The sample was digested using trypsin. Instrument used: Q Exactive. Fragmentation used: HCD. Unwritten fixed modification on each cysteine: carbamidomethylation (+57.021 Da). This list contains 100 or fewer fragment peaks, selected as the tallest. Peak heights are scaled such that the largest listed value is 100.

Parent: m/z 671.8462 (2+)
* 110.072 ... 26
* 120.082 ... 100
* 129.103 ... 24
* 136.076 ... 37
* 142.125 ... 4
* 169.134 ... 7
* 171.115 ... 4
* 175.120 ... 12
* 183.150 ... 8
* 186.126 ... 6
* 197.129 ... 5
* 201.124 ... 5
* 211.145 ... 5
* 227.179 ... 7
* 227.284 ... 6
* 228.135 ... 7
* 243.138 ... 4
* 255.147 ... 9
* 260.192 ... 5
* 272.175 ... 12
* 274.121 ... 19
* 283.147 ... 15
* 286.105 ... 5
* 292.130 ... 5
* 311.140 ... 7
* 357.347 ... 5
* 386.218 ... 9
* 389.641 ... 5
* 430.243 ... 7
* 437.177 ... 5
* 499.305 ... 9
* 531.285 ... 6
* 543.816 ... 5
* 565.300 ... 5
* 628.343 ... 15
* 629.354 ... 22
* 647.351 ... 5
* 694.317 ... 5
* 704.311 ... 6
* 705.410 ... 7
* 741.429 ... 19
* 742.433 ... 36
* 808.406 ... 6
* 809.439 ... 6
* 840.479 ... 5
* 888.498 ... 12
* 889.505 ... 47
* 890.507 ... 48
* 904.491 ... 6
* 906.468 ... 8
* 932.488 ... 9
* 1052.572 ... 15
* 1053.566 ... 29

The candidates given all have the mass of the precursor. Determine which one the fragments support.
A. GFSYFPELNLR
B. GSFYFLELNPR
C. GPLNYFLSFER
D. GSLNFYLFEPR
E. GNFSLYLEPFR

B, namely GSFYFLELNPR.

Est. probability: 0.99
Annotated peaks:
* 120.082 = imm(F)
* 136.076 = imm(Y)
* 741.429 = y(6)
* 274.121 = b(3)-H2O
* 628.343 = y(5)
* 888.498 = y(7)
* 272.175 = y(2)
* 175.120 = y(1)
* 499.305 = y(4)
* 255.147 = y(2)-NH3
* 386.218 = y(3)
* 292.130 = b(3)
* 437.177 = b(4)-H2O